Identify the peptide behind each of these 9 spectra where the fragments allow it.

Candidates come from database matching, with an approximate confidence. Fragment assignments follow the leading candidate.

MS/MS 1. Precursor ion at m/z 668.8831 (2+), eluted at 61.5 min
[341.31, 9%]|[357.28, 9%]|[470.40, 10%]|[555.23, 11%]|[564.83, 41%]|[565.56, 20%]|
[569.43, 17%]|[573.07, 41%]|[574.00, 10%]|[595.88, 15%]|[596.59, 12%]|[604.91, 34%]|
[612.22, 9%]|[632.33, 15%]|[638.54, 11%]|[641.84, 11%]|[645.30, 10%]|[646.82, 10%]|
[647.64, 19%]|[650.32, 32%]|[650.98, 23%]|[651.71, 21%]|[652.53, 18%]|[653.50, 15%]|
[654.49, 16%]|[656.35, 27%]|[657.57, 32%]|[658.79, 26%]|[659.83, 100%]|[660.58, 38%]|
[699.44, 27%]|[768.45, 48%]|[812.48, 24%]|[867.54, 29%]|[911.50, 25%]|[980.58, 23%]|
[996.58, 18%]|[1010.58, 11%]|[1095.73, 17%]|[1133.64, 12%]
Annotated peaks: y3 (341.31) | y7 (768.45) | y9 (980.58) | y10 (1095.73) | y11++ (604.91) | b3 (357.28) | b5 (569.43) | b9 (996.58) | b10 (1133.64) | b4 or y4 (470.40) | b11++ or y11-H2O++ (595.88) | y8 or b8 (867.54) | parent-H2O++ (659.83)
Candidates, best first: {"KLDLVGQLEHGK": 0.99}
PTMs: none
Bond coverage: 6 of 11
Source protein: Enhancer of translation termination 1 (ETT1, Q08421)
Species: Saccharomyces cerevisiae

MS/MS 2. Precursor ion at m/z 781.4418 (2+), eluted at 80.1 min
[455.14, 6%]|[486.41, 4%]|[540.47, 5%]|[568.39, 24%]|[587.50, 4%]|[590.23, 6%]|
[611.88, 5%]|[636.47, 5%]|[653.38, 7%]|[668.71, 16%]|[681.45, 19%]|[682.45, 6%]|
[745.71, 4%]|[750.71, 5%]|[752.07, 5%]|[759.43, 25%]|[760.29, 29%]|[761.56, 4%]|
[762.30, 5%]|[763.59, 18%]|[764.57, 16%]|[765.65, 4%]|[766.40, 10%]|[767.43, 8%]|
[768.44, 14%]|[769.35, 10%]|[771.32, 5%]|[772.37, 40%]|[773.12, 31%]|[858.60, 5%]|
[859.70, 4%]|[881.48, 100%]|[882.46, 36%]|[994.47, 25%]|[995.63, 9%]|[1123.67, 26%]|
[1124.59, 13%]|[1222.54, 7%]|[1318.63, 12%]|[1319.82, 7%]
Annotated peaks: y6 (653.38) | y8 (881.48) | y9 (994.47) | y10 (1123.67) | y11 (1222.54) | y11++ (611.88) | y12++ (668.71) | b5 (568.39) | b6 (681.45) | b12 (1318.63) | y7-H2O (766.40) | a5 (540.47) | parent-H2O++ (772.37) | b6 iso1 (682.45) | y8 iso1 (882.46) | y9 iso1 (995.63) | b12 iso1 (1319.82)
Candidates, best first: {"LILVEIPMNTGHPK": 0.99}
PTMs: none
Bond coverage: 7 of 13
Source protein: Uncharacterized protein YGR117C (YGR117C, P53270)
Species: Saccharomyces cerevisiae

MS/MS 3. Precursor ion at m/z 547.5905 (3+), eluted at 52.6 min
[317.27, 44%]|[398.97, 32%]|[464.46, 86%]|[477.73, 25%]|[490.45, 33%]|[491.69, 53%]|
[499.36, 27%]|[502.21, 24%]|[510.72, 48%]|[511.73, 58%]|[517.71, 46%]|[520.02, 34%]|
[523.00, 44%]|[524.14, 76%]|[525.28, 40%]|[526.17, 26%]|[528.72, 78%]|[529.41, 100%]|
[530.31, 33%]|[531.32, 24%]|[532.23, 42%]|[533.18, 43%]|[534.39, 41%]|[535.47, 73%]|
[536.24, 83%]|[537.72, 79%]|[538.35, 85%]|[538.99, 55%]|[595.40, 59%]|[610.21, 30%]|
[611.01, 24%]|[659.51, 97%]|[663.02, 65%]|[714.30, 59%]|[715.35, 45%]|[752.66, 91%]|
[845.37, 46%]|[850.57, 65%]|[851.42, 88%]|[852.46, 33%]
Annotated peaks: y3 (317.27) | y6 (659.51) | y7++ (398.97) | y8++ (464.46) | y9++ (528.72) | y10++ (610.21) | y13++ (752.66) | y13+++ (502.21) | b6 (714.30) | b7 (845.37) | b8++ (491.69) | b11++ (663.02)
Candidates, best first: {"HGQVYEMHLNDAAR": 0.99}
PTMs: none
Bond coverage: 7 of 13
Source protein: Aminodeoxychorismate synthase (ABZ1, P37254)
Species: Saccharomyces cerevisiae

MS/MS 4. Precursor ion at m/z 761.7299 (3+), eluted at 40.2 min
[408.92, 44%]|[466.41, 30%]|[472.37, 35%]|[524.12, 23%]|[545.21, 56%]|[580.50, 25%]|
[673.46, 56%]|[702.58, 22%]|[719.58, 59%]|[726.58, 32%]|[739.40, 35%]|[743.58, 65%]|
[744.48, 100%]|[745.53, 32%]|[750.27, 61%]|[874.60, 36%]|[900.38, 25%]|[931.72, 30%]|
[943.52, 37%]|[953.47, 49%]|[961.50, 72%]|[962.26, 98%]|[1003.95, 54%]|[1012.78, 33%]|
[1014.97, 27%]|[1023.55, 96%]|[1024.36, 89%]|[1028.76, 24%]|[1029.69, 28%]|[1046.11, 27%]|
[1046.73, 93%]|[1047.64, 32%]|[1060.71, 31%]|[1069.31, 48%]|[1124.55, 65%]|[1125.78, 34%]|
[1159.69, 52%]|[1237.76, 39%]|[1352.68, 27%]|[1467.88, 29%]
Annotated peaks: y6 (702.58) | y7++ (408.92) | y8 (931.72) | y8++ (466.41) | y9 (1046.73) | y9++ (524.12) | y10 (1159.69) | b4 (545.21) | b5 (673.46) | b7 (874.60) | b8 (961.50) | b9 (1124.55) | b10 (1237.76) | b11 (1352.68) | b12 (1467.88) | b16++ (962.26) | b17++ (1012.78) | b18++ (1069.31) | y9-NH3 (1029.69) | b8-H2O (943.52) | y10++ or y15+++ (580.50) | y9 iso1 (1047.64)
Candidates, best first: {"RQFIQSNSYIDDNNKVTLK": 0.99}
PTMs: none
Bond coverage: 12 of 18
Source protein: Probable dipeptidyl peptidase 3 (YOL057W, Q08225)
Species: Saccharomyces cerevisiae

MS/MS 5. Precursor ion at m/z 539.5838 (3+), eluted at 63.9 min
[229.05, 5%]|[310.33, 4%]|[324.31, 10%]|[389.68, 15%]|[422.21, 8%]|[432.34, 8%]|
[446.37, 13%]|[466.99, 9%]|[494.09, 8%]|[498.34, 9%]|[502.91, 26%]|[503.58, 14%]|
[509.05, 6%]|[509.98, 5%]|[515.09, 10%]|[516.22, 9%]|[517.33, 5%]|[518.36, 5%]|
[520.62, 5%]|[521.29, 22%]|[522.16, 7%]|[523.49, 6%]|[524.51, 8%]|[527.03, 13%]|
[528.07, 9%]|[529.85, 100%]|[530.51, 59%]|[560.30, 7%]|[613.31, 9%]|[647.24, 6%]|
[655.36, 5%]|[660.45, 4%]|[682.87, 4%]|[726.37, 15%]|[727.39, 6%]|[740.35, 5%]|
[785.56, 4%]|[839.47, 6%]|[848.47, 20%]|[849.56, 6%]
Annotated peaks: y4 (498.34) | y5 (613.31) | y6 (726.37) | y7 (839.47) | y11++ (682.87) | y12++ (740.35) | b5 (647.24) | b6++ (389.68) | b7++ (446.37) | b8++ (502.91) | b9++ (560.30) | b5++ or y8+++ (324.31) | y12+++ or b8-H2O++ (494.09) | y6 iso1 (727.39)
Candidates, best first: {"HDWAHMIIDEGHR": 0.99}
PTMs: none
Bond coverage: 7 of 12
Source protein: Nuclear protein STH1/NPS1 (STH1, P32597)
Species: Saccharomyces cerevisiae

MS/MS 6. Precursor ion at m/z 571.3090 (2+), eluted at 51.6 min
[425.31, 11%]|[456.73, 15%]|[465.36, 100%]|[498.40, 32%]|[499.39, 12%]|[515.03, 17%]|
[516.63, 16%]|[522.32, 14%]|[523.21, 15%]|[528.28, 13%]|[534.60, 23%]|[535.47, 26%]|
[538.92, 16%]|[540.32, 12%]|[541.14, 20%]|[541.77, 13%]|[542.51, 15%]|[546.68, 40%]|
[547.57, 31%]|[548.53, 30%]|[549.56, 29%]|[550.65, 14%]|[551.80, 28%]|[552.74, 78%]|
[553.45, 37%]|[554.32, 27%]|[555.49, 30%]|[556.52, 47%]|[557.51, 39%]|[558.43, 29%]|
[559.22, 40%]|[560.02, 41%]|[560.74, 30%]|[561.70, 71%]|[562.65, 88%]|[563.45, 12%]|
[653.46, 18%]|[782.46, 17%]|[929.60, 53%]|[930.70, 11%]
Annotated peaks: y3 (425.31) | y5 (653.46) | y6 (782.46) | y7 (929.60) | y7++ (465.36) | y8++ (515.03) | y4-NH3 (522.32) | parent-H2O++ (562.65) | y7 iso1 (930.70)
Candidates, best first: {"LVFENNHLR": 0.99}
PTMs: none
Bond coverage: 5 of 8
Source protein: Decapping nuclease RAI1 (RAI1, P53063)
Species: Saccharomyces cerevisiae

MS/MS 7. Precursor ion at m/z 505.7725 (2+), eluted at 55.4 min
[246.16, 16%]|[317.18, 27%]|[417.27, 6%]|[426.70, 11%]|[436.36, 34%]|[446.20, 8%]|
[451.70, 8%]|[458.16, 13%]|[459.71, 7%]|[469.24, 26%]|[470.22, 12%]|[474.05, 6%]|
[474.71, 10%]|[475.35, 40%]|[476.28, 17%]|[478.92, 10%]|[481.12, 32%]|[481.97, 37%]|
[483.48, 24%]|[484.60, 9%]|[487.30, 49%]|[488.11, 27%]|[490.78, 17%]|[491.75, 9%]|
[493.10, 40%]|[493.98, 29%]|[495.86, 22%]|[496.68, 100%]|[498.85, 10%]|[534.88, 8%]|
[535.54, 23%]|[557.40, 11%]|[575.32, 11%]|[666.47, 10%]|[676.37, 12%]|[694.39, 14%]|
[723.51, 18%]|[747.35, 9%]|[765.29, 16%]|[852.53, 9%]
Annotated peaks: y6 (666.47) | b8 (765.29) | b8-H2O (747.35) | a4 (317.18) | y2 or a3 (246.16) | parent-H2O++ (496.68)
Candidates, best first: {"SGEAGILHAR": 0.90}
PTMs: none
Bond coverage: 2 of 9
Source protein: Actin-regulating kinase PRK1 (PRK1, P40494)
Species: Saccharomyces cerevisiae

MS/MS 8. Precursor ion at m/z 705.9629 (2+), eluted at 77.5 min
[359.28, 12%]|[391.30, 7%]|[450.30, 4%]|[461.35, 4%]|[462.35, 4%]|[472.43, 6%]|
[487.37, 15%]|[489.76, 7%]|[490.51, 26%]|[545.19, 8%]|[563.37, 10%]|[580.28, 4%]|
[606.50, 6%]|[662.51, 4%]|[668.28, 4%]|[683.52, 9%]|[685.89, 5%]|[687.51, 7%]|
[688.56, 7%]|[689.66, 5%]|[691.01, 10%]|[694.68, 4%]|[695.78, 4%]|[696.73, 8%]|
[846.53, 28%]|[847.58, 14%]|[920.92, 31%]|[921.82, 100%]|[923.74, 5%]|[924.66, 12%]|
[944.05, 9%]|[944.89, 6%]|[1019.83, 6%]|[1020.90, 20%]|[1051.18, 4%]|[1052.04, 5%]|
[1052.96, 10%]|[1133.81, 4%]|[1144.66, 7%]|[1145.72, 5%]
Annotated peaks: no ion series assigned
Candidates, best first: unassigned

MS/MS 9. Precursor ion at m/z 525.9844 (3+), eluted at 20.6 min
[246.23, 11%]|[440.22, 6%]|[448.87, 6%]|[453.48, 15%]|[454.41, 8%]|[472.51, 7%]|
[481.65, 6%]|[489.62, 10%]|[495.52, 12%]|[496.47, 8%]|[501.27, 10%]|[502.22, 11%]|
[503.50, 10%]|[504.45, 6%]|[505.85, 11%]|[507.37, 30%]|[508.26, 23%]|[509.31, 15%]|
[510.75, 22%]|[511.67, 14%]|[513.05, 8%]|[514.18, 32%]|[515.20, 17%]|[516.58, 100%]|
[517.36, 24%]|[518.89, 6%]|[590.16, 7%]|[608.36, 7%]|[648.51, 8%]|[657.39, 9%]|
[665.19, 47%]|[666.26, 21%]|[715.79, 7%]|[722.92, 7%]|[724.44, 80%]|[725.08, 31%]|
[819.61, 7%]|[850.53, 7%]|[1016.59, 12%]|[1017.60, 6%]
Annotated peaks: no ion series assigned
Candidates, best first: unassigned

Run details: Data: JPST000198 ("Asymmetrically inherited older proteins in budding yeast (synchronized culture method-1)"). Sample origin: Saccharomyces cerevisiae. The protein sample was treated with trypsin for digestion. The data come from LTQ Orbitrap. Fragment m/z values are accurate only to about 0.5.